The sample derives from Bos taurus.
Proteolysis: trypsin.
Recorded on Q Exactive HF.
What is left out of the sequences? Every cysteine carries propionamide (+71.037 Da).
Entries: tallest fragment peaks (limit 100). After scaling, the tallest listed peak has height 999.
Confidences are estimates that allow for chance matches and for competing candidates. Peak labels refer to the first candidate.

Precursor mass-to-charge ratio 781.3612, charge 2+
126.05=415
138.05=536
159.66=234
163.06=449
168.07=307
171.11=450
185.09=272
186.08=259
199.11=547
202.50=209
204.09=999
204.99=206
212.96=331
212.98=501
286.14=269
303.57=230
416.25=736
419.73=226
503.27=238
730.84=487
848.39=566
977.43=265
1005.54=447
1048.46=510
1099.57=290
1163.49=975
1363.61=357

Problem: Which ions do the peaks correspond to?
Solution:
171.11 a2
185.09 internal-PS
199.11 b2
286.14 b3
416.25 y4
730.84 y14 2+
848.39 y8
977.43 y9
1048.46 y10
1163.49 y11
1363.61 y13

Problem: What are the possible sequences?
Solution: TPSLDAEGSNCPATK (very strong, 99%)